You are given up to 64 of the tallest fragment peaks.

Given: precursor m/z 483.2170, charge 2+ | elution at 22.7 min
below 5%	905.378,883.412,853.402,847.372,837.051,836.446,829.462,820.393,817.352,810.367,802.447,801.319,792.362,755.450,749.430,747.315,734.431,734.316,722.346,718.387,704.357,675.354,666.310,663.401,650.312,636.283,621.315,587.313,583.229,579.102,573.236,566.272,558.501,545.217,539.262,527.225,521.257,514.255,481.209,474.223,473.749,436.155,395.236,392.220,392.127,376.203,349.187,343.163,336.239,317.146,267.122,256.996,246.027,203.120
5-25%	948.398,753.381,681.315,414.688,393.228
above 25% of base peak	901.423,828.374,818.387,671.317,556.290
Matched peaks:
m/z 393.228: y3
m/z 556.290: y4
m/z 671.317: y5
m/z 818.387: y6
m/z 376.203: y3-NH3
m/z 539.262: y4-NH3
m/z 392.127: b3-H2O
m/z 573.236: int. FDYF
Proposed peptide: M(+15.99)FDYFAR (0.95)
Mods: oxidation on M1
Mass error: +8.4 ppm
Explained intensity: 40%
Backbone bonds with an ion: 4 of 6
Measured neutral mass: 964.419 Da
Stretches of unproven order: F5-R7

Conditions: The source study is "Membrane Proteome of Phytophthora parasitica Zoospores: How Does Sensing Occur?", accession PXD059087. Sample from Phytophthora nicotianae. Recorded for this sample: material: zoospore flagella membrane fraction; time: zoospore stage; medium: V8 liquid medium, then 2% water agar for 7 days, zoospores released in water; extract: membrane-enriched (Mem-PER), SDS-PAGE gel band in-gel tryptic digest. Proteins were cut into peptides with trypsin. Spectrometer: timsTOF Pro.